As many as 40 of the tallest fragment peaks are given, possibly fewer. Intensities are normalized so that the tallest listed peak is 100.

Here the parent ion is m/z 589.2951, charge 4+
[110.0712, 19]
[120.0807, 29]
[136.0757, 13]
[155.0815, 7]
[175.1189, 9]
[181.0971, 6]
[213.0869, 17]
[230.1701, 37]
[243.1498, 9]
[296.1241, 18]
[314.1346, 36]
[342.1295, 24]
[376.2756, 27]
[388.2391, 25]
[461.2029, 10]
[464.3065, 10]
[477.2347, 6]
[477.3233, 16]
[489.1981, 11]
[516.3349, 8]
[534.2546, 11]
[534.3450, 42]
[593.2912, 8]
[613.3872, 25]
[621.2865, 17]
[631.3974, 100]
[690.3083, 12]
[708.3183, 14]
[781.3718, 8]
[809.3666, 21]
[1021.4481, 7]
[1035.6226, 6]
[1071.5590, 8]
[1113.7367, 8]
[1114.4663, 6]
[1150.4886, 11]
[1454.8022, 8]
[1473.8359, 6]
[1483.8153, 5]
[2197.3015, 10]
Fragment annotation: [(120.0807, "immonium F"), (155.0815, "internal PG"), (213.0869, "internal PD"), (230.1701, "whole tag"), (296.1241, "internal TPD-H2O"), (314.1346, "internal TPD"), (342.1295, "internal PDE"), (376.2756, "y1"), (461.2029, "internal FPTD"), (477.2347, "b2"), (477.3233, "y2"), (489.1981, "internal PDEF"), (516.3349, "y3-H2O"), (534.2546, "b3"), (534.3450, "y3"), (593.2912, "a4"), (613.3872, "y4-H2O"), (621.2865, "b4"), (631.3974, "y4"), (690.3083, "b5-H2O"), (708.3183, "b5"), (781.3718, "a6"), (809.3666, "b6"), (1021.4481, "b8"), (1150.4886, "b9")]
Candidate: [TMT6plex]-SC[Carbamidomethyl]GSSTPDEFPTDIPGTK[TMT6plex], high, 99%
PTMs: a TMT 6/10/11-plex tag on the N-terminus, carbamidomethylation on C2 and a TMT 6/10/11-plex tag on K18
Elemental formula: C95[13C]8H162N22[15N]2O36S
Theoretical neutral mass: 2353.1513 Da
Mass error: -0.0 ppm
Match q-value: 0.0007
Precursor neutral mass: 2353.151 Da

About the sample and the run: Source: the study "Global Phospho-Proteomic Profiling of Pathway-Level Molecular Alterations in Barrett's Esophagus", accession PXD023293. Origin (species): Homo sapiens. Experimental condition: material: esophageal biopsy; multiplexed: Barrett's esophagus, paired adjacent normal and non-Barrett's control biopsies. Proteins were subjected to digestion with trypsin. Acquisition was done on Q Exactive HF-X. Peaks come from MaxQuant's processed lists, in which most multiply charged fragments are given as 1+.